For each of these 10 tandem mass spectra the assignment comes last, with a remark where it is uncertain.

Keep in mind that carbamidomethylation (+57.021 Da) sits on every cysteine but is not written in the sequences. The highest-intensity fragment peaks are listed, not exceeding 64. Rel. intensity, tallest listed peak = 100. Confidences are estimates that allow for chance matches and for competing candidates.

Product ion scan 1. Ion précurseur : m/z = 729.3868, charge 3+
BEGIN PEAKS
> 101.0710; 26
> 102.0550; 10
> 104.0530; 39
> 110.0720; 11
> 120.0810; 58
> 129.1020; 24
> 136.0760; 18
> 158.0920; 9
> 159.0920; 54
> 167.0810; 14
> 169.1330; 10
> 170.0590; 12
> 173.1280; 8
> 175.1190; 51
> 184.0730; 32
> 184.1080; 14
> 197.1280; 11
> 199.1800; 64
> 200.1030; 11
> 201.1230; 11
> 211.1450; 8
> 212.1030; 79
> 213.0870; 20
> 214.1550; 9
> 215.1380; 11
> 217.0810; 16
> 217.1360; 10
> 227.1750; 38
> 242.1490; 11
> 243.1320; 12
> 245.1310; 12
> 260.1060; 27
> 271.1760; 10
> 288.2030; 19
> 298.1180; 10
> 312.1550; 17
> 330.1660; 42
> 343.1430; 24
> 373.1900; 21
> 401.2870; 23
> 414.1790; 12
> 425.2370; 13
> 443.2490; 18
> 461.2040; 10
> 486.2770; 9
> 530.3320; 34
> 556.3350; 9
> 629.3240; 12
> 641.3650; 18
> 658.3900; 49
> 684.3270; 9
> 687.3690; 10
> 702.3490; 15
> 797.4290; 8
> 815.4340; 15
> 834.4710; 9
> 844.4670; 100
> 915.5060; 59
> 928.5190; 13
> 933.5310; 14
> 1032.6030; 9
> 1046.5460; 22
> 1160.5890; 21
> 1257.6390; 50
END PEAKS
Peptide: LLSELMQIPNMAWQEIIR selected as M+1 0.99
Theoretical neutral mass: 2184.1435 Da | Protein: Exportin-1 (NCU01820, Q7RWC2) | Precursor neutral mass: 2185.139 Da (M+1 peak)
Labelled peaks: {"101.07": "imm(Q)", "102.06": "imm(E)", "104.05": "imm(M)", "158.09": "y1-NH3", "159.09": "imm(W)", "173.13": "int. LS-CO", "175.12": "y1", "184.11": "int. PN-CO", "199.18": "a2", "201.12": "int. LS", "211.15": "int. IP", "212.10": "int. PN", "214.16": "int. QI-CO", "215.14": "int. EL-CO", "217.08": "int. SE", "217.14": "int. LM-CO", "227.18": "b2", "242.15": "int. QI", "243.13": "int. EL", "245.13": "int. LM", "260.11": "int. MQ", "271.18": "y2-NH3", "288.20": "y2", "312.16": "int. LSE-H2O", "330.17": "int. LSE", "343.14": "int. PNM", "373.19": "int. LMQ", "401.29": "y3", "414.18": "int. PNMA", "425.24": "b4-H2O", "443.25": "b4", "461.20": "int. SELM", "486.28": "int. LMQI", "530.33": "y4", "556.34": "b5", "629.32": "y10²⁺", "641.37": "y5-NH3", "658.39": "y5", "687.37": "b6", "797.43": "b7-H2O", "815.43": "b7", "844.47": "y6", "915.51": "y7", "928.52": "b8", "1046.55": "y8", "1160.59": "y9", "1257.64": "y10"}

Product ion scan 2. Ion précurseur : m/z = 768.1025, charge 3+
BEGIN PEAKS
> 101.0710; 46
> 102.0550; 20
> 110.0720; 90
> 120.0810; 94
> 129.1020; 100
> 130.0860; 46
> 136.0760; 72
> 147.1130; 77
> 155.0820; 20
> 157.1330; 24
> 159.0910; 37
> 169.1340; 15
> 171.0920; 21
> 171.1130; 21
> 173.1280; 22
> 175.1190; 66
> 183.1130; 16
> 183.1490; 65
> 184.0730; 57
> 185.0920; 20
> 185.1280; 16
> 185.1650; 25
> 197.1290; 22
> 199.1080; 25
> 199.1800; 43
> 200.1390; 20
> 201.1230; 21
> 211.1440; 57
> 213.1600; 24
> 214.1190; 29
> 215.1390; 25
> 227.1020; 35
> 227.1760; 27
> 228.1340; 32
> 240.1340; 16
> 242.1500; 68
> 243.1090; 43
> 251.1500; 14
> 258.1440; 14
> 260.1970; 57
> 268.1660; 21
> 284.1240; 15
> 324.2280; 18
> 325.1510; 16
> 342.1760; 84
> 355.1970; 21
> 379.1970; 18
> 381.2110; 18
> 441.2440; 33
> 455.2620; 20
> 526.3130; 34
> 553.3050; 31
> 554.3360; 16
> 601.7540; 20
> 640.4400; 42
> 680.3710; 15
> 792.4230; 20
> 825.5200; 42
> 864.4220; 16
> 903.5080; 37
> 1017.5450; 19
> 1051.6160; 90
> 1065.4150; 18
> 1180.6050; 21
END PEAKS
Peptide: VNQVLGSPIINDPEGQGPLILK selected as M+1 0.85
Theoretical neutral mass: 2300.2740 Da | Protein: DNA-directed RNA polymerase II subunit RPB3 (NCU01515, Q1K5K1) | Precursor neutral mass: 2301.286 Da (M+1 peak)
Labelled peaks: {"101.07": "imm(Q)", "102.06": "imm(E)", "129.10": "y1-H2O", "130.09": "y1-NH3", "147.11": "y1", "214.12": "b2", "240.13": "int. LGS-H2O", "243.11": "int. GQG", "258.14": "int. LGS", "260.20": "y2", "268.17": "int. GPL", "284.12": "int. PEG", "324.23": "int. PII", "325.15": "b3-NH3", "342.18": "b3", "355.20": "int. LGSP", "441.24": "b4", "455.26": "int. NQVL", "526.31": "y10²⁺", "554.34": "b5", "640.44": "y6", "680.37": "b7-H2O", "825.52": "y8", "1051.62": "y10"}

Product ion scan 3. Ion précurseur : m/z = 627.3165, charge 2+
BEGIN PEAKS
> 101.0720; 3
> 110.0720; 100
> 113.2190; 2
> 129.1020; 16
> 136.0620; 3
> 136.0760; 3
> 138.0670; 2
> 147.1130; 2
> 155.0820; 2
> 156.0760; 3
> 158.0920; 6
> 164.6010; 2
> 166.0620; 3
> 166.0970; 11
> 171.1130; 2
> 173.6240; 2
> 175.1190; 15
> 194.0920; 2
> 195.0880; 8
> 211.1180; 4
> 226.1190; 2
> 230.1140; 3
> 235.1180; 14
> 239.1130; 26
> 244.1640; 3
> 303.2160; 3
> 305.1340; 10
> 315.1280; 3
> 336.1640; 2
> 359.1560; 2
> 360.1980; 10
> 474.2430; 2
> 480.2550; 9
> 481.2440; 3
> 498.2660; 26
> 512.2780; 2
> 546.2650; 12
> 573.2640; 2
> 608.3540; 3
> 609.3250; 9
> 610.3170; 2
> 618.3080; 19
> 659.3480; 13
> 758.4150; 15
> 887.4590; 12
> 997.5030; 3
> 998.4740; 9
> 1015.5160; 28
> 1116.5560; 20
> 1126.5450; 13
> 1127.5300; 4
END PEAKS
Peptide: HTQEVLGEQGR 0.99
Theoretical neutral mass: 1252.6160 Da | Protein: 40S ribosomal protein S3 (crp-10, Q7RV52) | Precursor neutral mass: 1252.618 Da | Peptide ends: one end was not made by the enzyme
Labelled peaks: {"101.07": "imm(Q)", "110.07": "imm(H)", "158.09": "y1-NH3", "171.11": "int. LG", "175.12": "y1", "211.12": "a2", "230.11": "int. TQ", "239.11": "b2", "315.13": "int. GEQ", "359.16": "int. TQE", "360.20": "y3", "546.27": "y5", "618.31": "prec-H2O²⁺", "659.35": "y6", "758.42": "y7", "887.46": "y8", "997.50": "y9-H2O", "1015.52": "y9", "1116.56": "y10"}

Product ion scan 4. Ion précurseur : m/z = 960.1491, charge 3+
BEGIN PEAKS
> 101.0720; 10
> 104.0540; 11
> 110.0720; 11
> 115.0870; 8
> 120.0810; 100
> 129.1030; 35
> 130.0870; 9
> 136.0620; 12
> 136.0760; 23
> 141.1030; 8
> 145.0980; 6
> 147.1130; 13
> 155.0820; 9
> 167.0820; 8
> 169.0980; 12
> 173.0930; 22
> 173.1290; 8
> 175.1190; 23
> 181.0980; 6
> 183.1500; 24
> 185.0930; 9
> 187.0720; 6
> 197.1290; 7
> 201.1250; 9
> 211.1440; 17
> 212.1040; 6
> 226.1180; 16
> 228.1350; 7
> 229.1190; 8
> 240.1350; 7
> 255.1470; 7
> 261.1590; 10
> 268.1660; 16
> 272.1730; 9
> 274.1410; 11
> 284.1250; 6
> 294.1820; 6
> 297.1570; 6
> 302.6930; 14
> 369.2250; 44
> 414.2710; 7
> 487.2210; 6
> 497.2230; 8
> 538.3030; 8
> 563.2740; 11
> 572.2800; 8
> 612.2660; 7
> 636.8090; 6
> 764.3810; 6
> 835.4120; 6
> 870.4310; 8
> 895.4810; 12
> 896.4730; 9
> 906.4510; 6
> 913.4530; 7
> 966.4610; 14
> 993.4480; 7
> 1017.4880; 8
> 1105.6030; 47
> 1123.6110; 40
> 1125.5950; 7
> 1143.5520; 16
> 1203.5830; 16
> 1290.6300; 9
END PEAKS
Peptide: TATPIKGEETDFLATVPLPSSSVS(ph)PPR selected as M+1 0.35; or TATPIKGEETDFLATVPLPSSS(ph)VSPPR selected as M+1 0.20; or TATPIKGEETDFLATVPLPSS(ph)SVSPPR selected as M+1 0.15; or TATPIKGEETDFLATVPLPS(ph)SSVSPPR selected as M+1 0.15
Too few site-determining ions to place the modification firmly.
Protein: Mannose-1-phosphate guanyltransferase (NCU03548, Q1K4M0) | Precursor neutral mass: 2877.425 Da (M+1 peak)
Labelled peaks for the leading candidate: {"120.08": "imm(F)", "145.10": "a2", "155.08": "b2-H2O", "167.08": "int. PS-H2O", "173.09": "b2", "173.13": "int. TV-CO", "175.12": "y1", "183.15": "int. PI-CO", "185.09": "int. PS", "187.07": "int. GE", "197.13": "int. VP", "201.13": "int. TV", "211.14": "int. PI", "255.15": "y2-NH3", "261.16": "int. FL", "272.17": "y2", "274.14": "b3", "369.23": "y3", "497.22": "y9²⁺", "563.27": "b11-H2O²⁺", "572.28": "b11²⁺", "636.81": "b12-H2O²⁺", "895.48": "y9-H3PO4", "993.45": "y9", "1105.60": "y11-H3PO4", "1143.55": "b11", "1203.58": "y11", "1290.63": "b12"}

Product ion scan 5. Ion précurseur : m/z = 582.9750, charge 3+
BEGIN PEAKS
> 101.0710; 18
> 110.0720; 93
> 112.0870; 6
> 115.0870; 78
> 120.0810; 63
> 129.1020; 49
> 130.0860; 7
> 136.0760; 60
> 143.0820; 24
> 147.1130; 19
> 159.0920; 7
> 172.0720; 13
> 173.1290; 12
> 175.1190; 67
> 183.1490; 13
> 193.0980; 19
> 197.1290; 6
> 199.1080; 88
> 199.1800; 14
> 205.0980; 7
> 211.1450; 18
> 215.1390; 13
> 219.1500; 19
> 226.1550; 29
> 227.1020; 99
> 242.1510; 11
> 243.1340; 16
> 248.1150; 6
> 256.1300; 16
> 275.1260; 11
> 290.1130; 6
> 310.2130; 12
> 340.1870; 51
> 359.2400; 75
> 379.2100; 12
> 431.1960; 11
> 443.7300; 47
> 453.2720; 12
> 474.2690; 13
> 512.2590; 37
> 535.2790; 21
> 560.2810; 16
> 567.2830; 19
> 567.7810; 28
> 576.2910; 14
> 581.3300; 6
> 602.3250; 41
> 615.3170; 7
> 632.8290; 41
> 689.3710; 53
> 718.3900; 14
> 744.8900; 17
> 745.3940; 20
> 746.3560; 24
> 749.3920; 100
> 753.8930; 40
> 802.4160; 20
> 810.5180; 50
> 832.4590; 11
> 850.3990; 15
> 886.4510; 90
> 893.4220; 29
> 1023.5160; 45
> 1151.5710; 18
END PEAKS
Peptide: AAPELLQHHFQDALR selected as M+1 0.99
Theoretical neutral mass: 1744.9009 Da | Protein: HTH La-type RNA-binding domain-containing protein (NCU02720, Q7SGC9) | Precursor neutral mass: 1745.903 Da (M+1 peak)
Labelled peaks: {"101.07": "imm(Q)", "110.07": "imm(H)", "112.09": "imm(R-NH3)", "115.09": "a2", "120.08": "imm(F)", "143.08": "b2", "175.12": "y1", "199.11": "int. PE-CO", "215.14": "int. EL-CO", "227.10": "int. PE", "242.15": "int. LQ", "243.13": "int. EL", "275.13": "int. HH", "340.19": "int. PEL", "359.24": "y3", "379.21": "int. LQH", "443.73": "y7²⁺", "453.27": "int. PELL", "474.27": "y4", "512.26": "y8²⁺", "535.28": "y13³⁺", "567.28": "y9-H2O²⁺", "567.78": "y9-NH3²⁺", "576.29": "y9²⁺", "581.33": "int. PELLQ", "602.33": "y5", "632.83": "y10²⁺", "689.37": "y11²⁺", "718.39": "int. PELLQH", "744.89": "y12-H2O²⁺", "745.39": "y12-H2O²⁺ isotope", "749.39": "y6", "753.89": "y12²⁺", "802.42": "y13²⁺", "886.45": "y7", "1023.52": "y8", "1151.57": "y9"}

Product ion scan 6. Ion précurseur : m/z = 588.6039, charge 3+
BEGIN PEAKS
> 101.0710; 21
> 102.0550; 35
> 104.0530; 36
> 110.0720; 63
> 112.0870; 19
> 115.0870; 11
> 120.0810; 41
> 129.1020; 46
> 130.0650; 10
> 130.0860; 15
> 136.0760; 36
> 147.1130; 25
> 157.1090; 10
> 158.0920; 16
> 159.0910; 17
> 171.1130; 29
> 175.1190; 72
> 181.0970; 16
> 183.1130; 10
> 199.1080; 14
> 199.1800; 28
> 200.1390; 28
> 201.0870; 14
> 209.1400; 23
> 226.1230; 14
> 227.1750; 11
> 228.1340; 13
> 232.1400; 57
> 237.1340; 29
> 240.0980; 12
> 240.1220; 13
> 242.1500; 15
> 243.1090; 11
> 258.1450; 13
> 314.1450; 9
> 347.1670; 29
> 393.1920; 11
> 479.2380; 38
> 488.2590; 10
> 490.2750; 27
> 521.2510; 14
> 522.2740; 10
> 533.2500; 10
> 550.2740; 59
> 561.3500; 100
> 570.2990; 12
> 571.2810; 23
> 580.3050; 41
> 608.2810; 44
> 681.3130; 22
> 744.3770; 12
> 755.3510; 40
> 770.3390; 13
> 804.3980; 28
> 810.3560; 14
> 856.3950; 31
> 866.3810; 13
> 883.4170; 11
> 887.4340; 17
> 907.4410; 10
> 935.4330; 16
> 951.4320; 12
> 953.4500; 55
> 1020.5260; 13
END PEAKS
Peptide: HVNQAMEPTFSQSMR selected as M+1 0.99
Theoretical neutral mass: 1761.7927 Da | Protein: dynamin GTPase (NCU09808, Q7SDJ3) | Precursor neutral mass: 1762.790 Da (M+1 peak)
Labelled peaks: {"101.07": "imm(Q)", "102.06": "imm(E)", "104.05": "imm(M)", "110.07": "imm(H)", "112.09": "imm(R-NH3)", "120.08": "imm(F)", "157.11": "y1-H2O", "158.09": "y1-NH3", "171.11": "int. PT-CO", "175.12": "y1", "181.10": "int. PT-H2O", "199.11": "int. PT", "209.14": "a2", "237.13": "b2", "240.12": "b4²⁺", "243.11": "int. NQ", "314.15": "int. NQA", "393.19": "y3", "479.24": "b4", "521.25": "y4", "533.25": "b5-NH3", "550.27": "b5", "608.28": "y5", "681.31": "b6", "755.35": "y6", "810.36": "b7", "856.40": "y7", "935.43": "y8-H2O", "953.45": "y8"}

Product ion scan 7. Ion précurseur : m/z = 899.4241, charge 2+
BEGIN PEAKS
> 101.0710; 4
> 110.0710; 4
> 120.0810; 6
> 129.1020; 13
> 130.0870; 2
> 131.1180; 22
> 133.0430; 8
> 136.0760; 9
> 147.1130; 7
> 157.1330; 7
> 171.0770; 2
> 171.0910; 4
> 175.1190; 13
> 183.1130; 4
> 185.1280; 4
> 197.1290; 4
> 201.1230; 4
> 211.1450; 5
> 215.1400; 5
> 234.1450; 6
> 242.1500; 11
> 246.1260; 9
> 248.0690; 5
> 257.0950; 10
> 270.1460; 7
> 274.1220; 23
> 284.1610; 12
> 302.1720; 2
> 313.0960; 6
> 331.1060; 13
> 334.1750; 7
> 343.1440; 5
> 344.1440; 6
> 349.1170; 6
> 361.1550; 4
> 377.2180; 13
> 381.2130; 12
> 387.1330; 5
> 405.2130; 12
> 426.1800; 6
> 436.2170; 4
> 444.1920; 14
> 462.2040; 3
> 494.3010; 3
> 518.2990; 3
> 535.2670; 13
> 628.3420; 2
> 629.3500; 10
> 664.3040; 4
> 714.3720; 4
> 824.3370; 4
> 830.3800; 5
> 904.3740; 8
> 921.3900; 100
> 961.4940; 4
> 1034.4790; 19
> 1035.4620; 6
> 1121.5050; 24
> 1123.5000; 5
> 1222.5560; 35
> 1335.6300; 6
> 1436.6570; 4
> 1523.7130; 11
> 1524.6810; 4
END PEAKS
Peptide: LCSTLTSLPCESCLR selected as M+1 0.99
Theoretical neutral mass: 1795.8267 Da | Protein: N-acetyltransferase B complex non catalytic subunit (NCU02218, Q7S4H5) | Precursor neutral mass: 1796.834 Da (M+1 peak)
Labelled peaks: {"133.04": "imm(C(cam))", "175.12": "y1", "183.11": "int. SL-H2O", "197.13": "int. TL-H2O", "201.12": "int. SL", "211.15": "int. LP", "215.14": "int. TL", "246.13": "a2", "248.07": "int. CS", "274.12": "b2", "284.16": "int. STL-H2O", "302.17": "int. STL", "331.11": "int. CST-H2O", "343.14": "b3-H2O", "349.12": "int. CST", "361.16": "b3", "387.13": "int. PCE", "444.19": "b4-H2O", "462.20": "b4", "535.27": "y4", "664.30": "y5", "824.34": "y6", "904.37": "y7-NH3", "921.39": "y7", "1034.48": "y8", "1121.51": "y9", "1222.56": "y10", "1335.63": "y11", "1523.71": "y13"}

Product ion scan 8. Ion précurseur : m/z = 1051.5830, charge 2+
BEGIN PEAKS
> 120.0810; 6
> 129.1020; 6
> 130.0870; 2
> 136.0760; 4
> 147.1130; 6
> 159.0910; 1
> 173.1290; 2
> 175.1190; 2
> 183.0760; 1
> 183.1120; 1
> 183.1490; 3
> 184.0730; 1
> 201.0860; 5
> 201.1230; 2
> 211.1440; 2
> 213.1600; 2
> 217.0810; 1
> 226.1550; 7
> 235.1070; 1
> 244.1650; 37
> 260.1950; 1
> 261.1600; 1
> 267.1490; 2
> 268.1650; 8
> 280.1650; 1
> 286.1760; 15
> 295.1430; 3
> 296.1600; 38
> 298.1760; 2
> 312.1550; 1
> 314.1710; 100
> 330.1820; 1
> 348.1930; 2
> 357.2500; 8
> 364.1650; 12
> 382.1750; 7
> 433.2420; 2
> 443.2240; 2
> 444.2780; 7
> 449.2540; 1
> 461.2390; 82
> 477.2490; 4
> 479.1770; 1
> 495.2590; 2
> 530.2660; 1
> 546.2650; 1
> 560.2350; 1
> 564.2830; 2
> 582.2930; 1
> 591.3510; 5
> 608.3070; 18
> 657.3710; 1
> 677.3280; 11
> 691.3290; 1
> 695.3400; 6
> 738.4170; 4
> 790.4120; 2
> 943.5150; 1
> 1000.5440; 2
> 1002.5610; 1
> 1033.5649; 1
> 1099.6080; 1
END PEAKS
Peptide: LSEFDVLVVVGGNVNDAILK selected as M+1 0.80
Precursor neutral mass: 2101.151 Da (M+1 peak)
Labelled peaks: {"120.08": "imm(F)", "129.10": "y1-H2O", "130.09": "y1-NH3", "147.11": "y1", "173.13": "a2", "183.11": "b2-H2O", "201.12": "b2", "260.20": "y2", "312.16": "b3-H2O", "691.33": "b6", "943.52": "y9", "1000.54": "y10", "1002.56": "b9", "1099.61": "y11"}

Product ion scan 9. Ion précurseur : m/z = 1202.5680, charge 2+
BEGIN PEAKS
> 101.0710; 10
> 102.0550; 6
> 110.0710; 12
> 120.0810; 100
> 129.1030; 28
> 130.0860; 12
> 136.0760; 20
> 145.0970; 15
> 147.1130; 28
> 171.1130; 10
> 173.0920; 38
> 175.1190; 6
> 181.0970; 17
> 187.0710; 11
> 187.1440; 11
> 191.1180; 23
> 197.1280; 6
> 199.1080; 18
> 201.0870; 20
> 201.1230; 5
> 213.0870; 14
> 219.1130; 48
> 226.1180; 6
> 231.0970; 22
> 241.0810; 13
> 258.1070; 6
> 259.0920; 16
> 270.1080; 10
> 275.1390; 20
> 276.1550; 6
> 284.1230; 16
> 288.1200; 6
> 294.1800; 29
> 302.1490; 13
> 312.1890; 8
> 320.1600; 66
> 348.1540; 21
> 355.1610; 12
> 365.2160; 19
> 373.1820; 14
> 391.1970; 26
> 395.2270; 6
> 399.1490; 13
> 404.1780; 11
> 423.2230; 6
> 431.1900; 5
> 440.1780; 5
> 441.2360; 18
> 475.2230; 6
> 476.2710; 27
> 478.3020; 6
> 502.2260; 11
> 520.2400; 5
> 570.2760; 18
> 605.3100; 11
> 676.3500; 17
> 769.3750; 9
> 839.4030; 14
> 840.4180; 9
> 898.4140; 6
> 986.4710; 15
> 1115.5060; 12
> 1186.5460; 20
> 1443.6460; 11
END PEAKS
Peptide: TAFAEPTLEEQAEFYAESIEK selected as M+1 0.99
Theoretical neutral mass: 2402.1166 Da | Protein: Small ribosomal subunit protein uS2m (mrp4, V5ILE0) | Precursor neutral mass: 2403.121 Da (M+1 peak)
Labelled peaks: {"101.07": "imm(Q)", "102.06": "imm(E)", "120.08": "imm(F)", "129.10": "y1-H2O", "130.09": "y1-NH3", "136.08": "imm(Y)", "145.10": "a2", "147.11": "y1", "171.11": "int. PT-CO", "173.09": "b2", "181.10": "int. PT-H2O", "191.12": "int. AF-CO", "199.11": "int. PT", "201.09": "int. AE", "201.12": "int. SI", "219.11": "int. AF", "231.10": "int. EE-CO", "241.08": "int. EE-H2O", "258.11": "int. EQ", "259.09": "int. EE", "270.11": "int. AES-H2O", "276.16": "y2", "288.12": "int. AES", "294.18": "int. PTL-H2O", "302.15": "b3-H2O", "312.19": "int. PTL", "320.16": "b3", "348.15": "int. FAE", "373.18": "b4-H2O", "391.20": "b4", "440.18": "int. EFY", "441.24": "int. EPTL", "476.27": "y4", "502.23": "b5-H2O", "520.24": "b5", "570.28": "int. PTLEE", "605.31": "y5", "676.35": "y6", "839.40": "y7", "986.47": "y8", "1186.55": "y10", "1443.65": "y12"}

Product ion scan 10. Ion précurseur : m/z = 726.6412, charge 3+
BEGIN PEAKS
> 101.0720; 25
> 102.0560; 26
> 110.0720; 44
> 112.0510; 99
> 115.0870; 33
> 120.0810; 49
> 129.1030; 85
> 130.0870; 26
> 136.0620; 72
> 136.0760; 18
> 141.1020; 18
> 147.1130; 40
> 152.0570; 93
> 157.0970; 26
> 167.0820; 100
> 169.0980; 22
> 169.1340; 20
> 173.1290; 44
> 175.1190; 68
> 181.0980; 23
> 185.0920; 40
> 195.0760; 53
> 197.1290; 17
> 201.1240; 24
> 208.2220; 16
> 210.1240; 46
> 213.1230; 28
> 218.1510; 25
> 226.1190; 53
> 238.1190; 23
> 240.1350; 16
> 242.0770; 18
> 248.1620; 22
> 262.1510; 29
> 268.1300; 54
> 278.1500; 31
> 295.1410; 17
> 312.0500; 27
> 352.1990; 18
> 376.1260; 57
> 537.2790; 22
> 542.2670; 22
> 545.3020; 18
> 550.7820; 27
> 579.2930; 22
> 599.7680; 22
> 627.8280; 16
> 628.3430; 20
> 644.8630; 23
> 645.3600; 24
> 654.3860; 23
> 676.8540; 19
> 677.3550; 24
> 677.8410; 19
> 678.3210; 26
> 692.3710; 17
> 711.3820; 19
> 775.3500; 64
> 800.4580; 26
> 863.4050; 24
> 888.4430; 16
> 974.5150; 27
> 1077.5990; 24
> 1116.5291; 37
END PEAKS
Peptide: LTHNAAGSEPQS(ph)NFS(ph)TLSR selected as M+1 0.50; or LTHNAAGSEPQS(ph)NFST(ph)LSR selected as M+1 0.15; or LTHNAAGS(ph)EPQSNFS(ph)TLSR selected as M+1 0.05
Too few site-determining ions to place the modification firmly.
Precursor neutral mass: 2176.902 Da (M+1 peak)
Labelled peaks for the leading candidate: {"101.07": "imm(Q)", "102.06": "imm(E)", "110.07": "imm(H)", "120.08": "imm(F)", "175.12": "y1", "197.13": "b2-H2O", "262.15": "y2", "352.20": "b3", "537.28": "b5", "545.30": "y5-H3PO4", "599.77": "y10-H3PO4²⁺", "692.37": "y6-H3PO4", "863.41": "b9-H2O"}

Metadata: This one is from Neurospora crassa. The protease here was trypsin. Recorded on Q Exactive.